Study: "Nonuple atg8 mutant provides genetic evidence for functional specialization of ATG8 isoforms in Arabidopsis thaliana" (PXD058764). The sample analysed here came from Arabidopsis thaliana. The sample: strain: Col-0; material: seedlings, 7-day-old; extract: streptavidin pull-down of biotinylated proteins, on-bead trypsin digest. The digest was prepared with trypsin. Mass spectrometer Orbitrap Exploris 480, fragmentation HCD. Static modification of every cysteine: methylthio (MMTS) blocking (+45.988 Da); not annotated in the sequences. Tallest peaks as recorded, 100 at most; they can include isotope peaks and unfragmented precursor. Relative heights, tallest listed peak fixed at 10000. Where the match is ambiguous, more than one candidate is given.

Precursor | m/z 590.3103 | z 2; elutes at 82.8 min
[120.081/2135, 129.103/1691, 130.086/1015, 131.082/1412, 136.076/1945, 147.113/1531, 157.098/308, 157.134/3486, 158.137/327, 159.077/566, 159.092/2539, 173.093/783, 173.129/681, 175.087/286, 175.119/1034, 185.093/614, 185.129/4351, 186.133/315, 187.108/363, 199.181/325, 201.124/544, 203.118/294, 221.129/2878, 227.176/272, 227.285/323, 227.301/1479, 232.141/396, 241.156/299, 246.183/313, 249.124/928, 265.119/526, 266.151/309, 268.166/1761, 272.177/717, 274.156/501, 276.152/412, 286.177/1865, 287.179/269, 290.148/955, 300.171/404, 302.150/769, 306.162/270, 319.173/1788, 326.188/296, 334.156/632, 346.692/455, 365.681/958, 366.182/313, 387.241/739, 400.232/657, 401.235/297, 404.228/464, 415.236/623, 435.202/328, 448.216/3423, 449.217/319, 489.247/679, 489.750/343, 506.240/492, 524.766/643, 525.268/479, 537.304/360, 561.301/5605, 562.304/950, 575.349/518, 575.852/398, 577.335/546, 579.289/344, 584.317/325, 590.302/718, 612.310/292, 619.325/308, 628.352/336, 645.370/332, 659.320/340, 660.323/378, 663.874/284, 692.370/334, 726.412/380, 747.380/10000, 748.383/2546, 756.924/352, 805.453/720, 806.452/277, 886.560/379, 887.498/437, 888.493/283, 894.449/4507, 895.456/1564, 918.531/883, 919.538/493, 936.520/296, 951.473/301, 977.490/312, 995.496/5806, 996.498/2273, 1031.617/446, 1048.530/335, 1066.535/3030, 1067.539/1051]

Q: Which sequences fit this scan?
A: {"IATFWIESGR": "99%"}

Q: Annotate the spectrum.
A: y1 = 175.119 | y2 = 232.141 | y3 = 319.173 | y4 = 448.216 | y5 = 561.301 | y6 = 747.380 | y7 = 894.449 | y8 = 995.496 | y9 = 1066.535 | b2 = 185.129 | b3 = 286.177 | b5 = 619.325 | y3-NH3 = 302.150 | y6-NH3++ = 365.681 | y8-H2O = 977.490 | y8-H2O++ = 489.247 | y9-H2O = 1048.530 | y9-H2O++ = 524.766 | b3-H2O = 268.166 | b4-H2O = 415.236 | a2 = 157.134 | internal-AT = 173.093 | internal-TF-CO = 221.129 | internal-TF = 249.124 | internal-WI-CO = 272.177 | internal-WI = 300.171 | internal-FW-CO = 306.162 | internal-FW = 334.156 | internal-TFW = 435.202 | internal-ATFW = 506.240 | imm(F) = 120.081 | imm(W) = 159.092 | a2 isotope = 158.137 | b2 isotope = 186.133 | b3 isotope = 287.179 | y6-NH3++ isotope = 366.182 | y4 isotope = 449.217 | y8-H2O++ isotope = 489.750 | y9-H2O++ isotope = 525.268 | y5 isotope = 562.304 | y6 isotope = 748.383 | y7 isotope = 895.456 | y8 isotope = 996.498 | y9 isotope = 1067.539

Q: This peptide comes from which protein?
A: Monodehydroascorbate reductase, chloroplastic/mitochondrial (MDAR5, P92947), residues 433 to 442; it is shared, with other genes numbering 4.

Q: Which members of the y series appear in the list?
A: y1, y2, y3, y4, y5, y6, y7, y8 and y9.